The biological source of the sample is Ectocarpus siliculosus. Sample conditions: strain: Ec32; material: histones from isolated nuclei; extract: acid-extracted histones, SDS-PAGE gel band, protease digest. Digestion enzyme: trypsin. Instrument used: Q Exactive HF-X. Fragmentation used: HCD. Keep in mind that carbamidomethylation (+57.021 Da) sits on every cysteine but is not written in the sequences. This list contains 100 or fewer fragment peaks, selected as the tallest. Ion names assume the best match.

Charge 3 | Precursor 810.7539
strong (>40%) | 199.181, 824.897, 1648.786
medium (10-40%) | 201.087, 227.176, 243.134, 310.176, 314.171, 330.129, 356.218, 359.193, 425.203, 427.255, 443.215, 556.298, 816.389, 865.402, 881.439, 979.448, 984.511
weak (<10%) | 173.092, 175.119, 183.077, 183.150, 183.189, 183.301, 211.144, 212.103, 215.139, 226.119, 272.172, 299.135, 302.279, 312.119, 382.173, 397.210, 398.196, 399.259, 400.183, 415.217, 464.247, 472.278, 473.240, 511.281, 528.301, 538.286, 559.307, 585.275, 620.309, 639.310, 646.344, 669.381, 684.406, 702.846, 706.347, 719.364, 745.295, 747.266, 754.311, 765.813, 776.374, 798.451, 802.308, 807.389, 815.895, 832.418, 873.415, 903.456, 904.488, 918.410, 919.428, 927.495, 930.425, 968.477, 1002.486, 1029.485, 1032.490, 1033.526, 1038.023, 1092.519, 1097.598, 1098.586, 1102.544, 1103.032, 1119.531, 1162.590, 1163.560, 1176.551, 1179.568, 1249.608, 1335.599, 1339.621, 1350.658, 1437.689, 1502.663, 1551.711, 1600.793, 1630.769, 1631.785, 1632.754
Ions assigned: y2 at 310.176, y3 at 473.240, y4 at 620.309, y7 at 904.488, y10 at 1249.608, y11 at 1350.658, y12 at 1437.689, y13++ at 776.374, y14 at 1648.786, y14++ at 824.897, y15++ at 881.439, y18++ at 1038.023, y19++ at 1102.544, b2 at 227.176, b3 at 356.218, b4 at 427.255, b5 at 556.298, b6 at 669.381, y14-H2O at 1630.769, y14-H2O++ at 815.895, y14-NH3++ at 816.389, b5-H2O at 538.286, a2 at 199.181, a4 at 399.259, a5 at 528.301, EA-CO internal at 173.092, EA-H2O internal at 183.077, IP-CO internal at 183.150, EA internal at 201.087, IP internal at 211.144, PN internal at 212.103, IE-CO internal at 215.139, IE internal at 243.134, PNS internal at 299.135, EAE-H2O internal at 312.119, IEA internal at 314.171, EAE internal at 330.129, PNST internal at 400.183, IEAE internal at 443.215, y14-H2O 13C at 1631.785
Putative peptide: IIEAELIPNSTSEEGKVFYYK
Assignment confidence: almost certain, 99%
Mods: none | Calculated mass: 2429.2366 Da | Cleavages seen: 14 of 20 | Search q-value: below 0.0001 | Neutral mass: 2429.240 Da
Further peaks fit a co-eluting peptide: RVEVSLNEGLSESEAWSSLPDK [z=3] - y3 at 359.193, y4 at 472.278, y5 at 559.307, y6 at 646.344, b6 at 684.406, b7 at 798.451, y7 at 832.418, y8 at 903.456, b8 at 927.495, b9 at 984.511, b10 at 1097.598, y10 at 1119.531, y12 at 1335.599